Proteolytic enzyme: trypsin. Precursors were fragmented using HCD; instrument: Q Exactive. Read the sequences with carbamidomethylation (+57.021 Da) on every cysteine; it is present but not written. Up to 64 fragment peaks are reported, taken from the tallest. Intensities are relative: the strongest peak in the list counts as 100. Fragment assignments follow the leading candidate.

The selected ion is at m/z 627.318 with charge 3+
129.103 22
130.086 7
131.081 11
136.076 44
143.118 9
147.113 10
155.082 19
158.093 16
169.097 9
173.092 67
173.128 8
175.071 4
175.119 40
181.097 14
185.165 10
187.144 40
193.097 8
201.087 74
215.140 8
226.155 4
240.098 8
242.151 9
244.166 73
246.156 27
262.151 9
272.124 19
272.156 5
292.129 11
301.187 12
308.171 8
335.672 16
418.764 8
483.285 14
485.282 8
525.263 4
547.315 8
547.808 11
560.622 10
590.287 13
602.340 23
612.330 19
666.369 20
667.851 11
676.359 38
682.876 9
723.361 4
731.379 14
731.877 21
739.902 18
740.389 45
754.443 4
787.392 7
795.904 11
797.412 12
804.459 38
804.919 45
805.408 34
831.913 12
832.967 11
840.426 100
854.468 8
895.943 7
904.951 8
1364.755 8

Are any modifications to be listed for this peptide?
Yes; deamidation on Q7 and deamidation on Q8.

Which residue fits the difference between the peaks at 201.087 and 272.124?
gap=71.037; residue=alanine (A); residue mass=71.037

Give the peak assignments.
y1-NH3 at 158.093 | a2 at 173.092 | y1 at 175.119 | b2 at 201.087 | y2 at 246.156 | b3 at 272.124 | y7++ at 418.764 | y8++ at 483.285 | y9++ at 547.808 | y14+++ at 560.622 | y10++ at 612.330 | y11-NH3++ at 667.851 | y11++ at 676.359 | y12-H2O++ at 731.379 | y12-NH3++ at 731.877 | y12++ at 740.389 | y13-H2O++ at 795.904 | y13++ at 804.919 | y14-NH3++ at 831.913 | y14++ at 840.426 | y15-H2O++ at 895.943 | y15++ at 904.951

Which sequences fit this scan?
AEAEQQQ[Deamidated]Q[Deamidated]ERAHLLAR
ID confidence: high